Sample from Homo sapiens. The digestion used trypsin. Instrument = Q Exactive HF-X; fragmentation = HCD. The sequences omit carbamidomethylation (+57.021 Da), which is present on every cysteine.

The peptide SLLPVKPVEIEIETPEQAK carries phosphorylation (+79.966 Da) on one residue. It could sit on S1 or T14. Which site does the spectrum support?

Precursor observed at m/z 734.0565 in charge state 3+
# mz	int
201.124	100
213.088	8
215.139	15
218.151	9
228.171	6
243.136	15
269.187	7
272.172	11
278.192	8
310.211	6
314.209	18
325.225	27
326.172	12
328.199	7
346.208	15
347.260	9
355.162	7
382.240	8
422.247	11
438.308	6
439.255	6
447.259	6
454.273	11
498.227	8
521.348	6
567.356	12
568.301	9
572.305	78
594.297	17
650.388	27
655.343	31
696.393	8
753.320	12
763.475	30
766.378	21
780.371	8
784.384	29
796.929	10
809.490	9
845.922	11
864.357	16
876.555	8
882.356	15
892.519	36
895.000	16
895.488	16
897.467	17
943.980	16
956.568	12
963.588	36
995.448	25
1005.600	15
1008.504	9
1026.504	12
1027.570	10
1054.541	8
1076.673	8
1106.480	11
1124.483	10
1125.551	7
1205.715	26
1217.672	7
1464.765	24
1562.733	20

T14 fits b9 at 963.588, y8 at 995.448 and b11 at 1205.715; the alternative, S1, fails to. The site is T14, and the peptide is written SLLPVKPVEIEIET(ph)PEQAK.

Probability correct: 99%
Assigned peaks: 218.15 [y2 +AK]; 346.21 [y3 +Q]; 572.31 [y5 +PE]; 753.32 [y6 +T(ph)]; 882.36 [y7 +E]; 995.45 [y8 +I]; 498.23 [y8^2]; 1124.48 [y9 +E]; 1562.73 [y13]; 845.92 [y14^2 +K]; 943.98 [y16^2 +PV]; 201.12 [b2 +SL]; 314.21 [b3 +L]; 963.59 [b9]; 1076.67 [b10 +I]; 1205.72 [b11 +E]; 328.20 [y3-H2O]; 655.34 [y6-H3PO4]; 784.38 [y7-H3PO4]; 864.36 [y7-H2O]; 897.47 [y8-H3PO4]; 1026.50 [y9-H3PO4]; 1106.48 [y9-H2O]; 1464.77 [y13-H3PO4]; 796.93 [y14-H3PO4^2]; 895.00 [y16-H3PO4^2]; 215.14 [int(EI-CO)]; 228.17 [int(VK)]; 243.14 [int(EI)]; 310.21 [int(LPV)]; 325.23 [int(PVK)]; 326.17 [int(PVE)]; 355.16 [int(PEQ)]; 438.31 [int(LPVK)]; 439.26 [int(PVEI)]; 521.35 [int(PVKPV)]; 568.30 [int(PVEIE)]; 650.39 [int(PVKPVE)]